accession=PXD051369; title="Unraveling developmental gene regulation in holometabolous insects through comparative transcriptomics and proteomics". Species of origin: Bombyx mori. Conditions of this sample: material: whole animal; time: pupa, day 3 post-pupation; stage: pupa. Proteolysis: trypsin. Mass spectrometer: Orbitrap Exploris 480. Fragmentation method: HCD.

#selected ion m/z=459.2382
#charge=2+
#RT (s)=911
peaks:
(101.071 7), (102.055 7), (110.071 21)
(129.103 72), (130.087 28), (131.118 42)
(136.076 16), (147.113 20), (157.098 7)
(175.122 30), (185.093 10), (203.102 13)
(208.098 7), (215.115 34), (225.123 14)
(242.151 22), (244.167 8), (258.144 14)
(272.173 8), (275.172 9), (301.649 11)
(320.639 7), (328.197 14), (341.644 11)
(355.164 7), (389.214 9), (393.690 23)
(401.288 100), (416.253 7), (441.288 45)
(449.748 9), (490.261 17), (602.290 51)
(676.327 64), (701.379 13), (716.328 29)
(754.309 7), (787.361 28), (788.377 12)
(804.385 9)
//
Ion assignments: 101.071 = immonium Q, 102.055 = immonium E, 129.103 = y1-H2O, 130.087 = y1-NH3, 147.113 = y1, 225.123 = b2-NH3, 242.151 = b2, 258.144 = y2-NH3, 275.172 = y2, 389.214 = y3, 393.690 = y7-H2O^2, 490.261 = y4, 676.327 = y6, 787.361 = y7-NH3, 804.385 = y7
Likeliest peptide: LQGETNQK - 99%
Modifications: none
Theoretical neutral mass: 916.4614 Da
Precursor mass error: +0.5 ppm
Bond coverage: 6 of 7
Stretches of unproven order: G3-E4